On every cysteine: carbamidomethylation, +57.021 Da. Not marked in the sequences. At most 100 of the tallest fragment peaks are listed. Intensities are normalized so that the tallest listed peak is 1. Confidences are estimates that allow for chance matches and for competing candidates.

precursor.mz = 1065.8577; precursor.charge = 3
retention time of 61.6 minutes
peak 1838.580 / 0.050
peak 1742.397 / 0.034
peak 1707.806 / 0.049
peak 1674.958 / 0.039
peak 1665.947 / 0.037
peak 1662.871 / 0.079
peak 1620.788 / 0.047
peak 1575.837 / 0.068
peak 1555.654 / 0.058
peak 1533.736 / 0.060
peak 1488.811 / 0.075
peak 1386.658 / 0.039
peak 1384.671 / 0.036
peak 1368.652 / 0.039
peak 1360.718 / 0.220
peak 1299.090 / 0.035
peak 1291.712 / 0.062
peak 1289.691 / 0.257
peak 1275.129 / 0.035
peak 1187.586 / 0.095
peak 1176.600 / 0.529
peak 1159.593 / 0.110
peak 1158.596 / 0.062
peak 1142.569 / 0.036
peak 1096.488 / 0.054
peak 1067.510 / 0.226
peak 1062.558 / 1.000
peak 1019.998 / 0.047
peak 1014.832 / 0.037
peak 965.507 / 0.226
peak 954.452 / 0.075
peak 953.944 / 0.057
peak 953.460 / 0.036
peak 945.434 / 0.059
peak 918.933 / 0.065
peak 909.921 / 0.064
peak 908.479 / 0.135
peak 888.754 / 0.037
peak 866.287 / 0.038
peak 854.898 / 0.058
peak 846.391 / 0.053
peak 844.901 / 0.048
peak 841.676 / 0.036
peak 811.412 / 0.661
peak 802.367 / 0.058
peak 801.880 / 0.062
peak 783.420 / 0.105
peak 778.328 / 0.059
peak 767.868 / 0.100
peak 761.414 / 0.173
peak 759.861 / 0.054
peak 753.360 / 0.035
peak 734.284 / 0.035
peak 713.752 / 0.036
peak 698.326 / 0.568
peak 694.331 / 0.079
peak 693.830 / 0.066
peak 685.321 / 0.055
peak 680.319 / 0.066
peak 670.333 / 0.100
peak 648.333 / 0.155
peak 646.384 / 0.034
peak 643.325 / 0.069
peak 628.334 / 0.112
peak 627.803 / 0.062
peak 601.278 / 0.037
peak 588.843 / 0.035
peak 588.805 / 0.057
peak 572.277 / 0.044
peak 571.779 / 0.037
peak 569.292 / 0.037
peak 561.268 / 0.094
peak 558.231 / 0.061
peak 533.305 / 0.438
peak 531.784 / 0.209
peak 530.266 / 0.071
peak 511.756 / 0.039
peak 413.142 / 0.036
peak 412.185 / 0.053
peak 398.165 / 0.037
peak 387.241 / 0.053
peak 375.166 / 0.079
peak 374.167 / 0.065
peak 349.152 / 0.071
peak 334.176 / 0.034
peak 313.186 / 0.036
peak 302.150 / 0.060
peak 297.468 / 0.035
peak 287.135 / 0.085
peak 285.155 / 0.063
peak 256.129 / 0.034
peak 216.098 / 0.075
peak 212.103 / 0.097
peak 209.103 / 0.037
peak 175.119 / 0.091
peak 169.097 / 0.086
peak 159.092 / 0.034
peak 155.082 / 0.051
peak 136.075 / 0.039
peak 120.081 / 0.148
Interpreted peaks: {"immonium F": 120.081, "immonium Y": 136.075, "PG internal": 155.082, "b2": 169.097, "y1": 175.119, "AH internal": 209.103, "PN internal": 212.103, "SQ internal": 216.098, "b3": 256.129, "SQA internal": 287.135, "PGF internal": 302.150, "QAI internal": 313.186, "SNF internal": 349.152, "SSQA internal": 374.167, "PNY internal": 375.166, "b10++": 511.756, "PGFLD internal": 530.266, "y10++": 531.784, "y5": 533.305, "b6": 561.268, "y11++": 588.805, "b12-H2O++": 627.803, "y6": 648.333, "a7": 670.333, "b7-H2O": 680.319, "b13-NH3++": 685.321, "b13++": 693.830, "b13++ 13C": 694.331, "b7": 698.326, "y7": 761.414, "a8": 783.420, "b15-H2O++": 801.880, "b15-NH3++": 802.367, "b8": 811.412, "b9": 908.479, "b17-NH3++": 909.921, "b18-NH3++": 945.434, "b18++": 953.944, "b18++ 13C": 954.452, "y9": 965.507, "y10": 1062.558, "b20++": 1067.510, "y11-H2O": 1158.596, "y11-NH3": 1159.593, "y11": 1176.600, "y12": 1289.691, "y13": 1360.718, "b13-H2O": 1368.652, "b13": 1386.658, "b14": 1533.736, "y15": 1575.837, "y16": 1662.871, "b16": 1707.806}
Leading candidate: PASSFAHIPNYSNFSSQAINPGFLDSGTIR
Confidence: 99%
Competing matches: none
Matched intensity: 77%
Bonds covered: 20 of 29
Protein match: Tyrosine-protein kinase Fgr (FGR, P09769)
Observed mass: 3194.551 Da
Order not shown by the fragments: P1-A2, S4-A6, Y11-N13, G22-F23, S26-I29

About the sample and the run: Sampled organism(s): Homo sapiens. Recorded for this sample: clinical group: histologically normal; time: adult; material: monocytes; extract: basic reversed-phase peptide fractionation; method: basic reversed-phase fractionation, LTQ Orbitrap Elite; fraction: 02. Protein cleavage by trypsin. For these spectra the fragmentation method was HCD.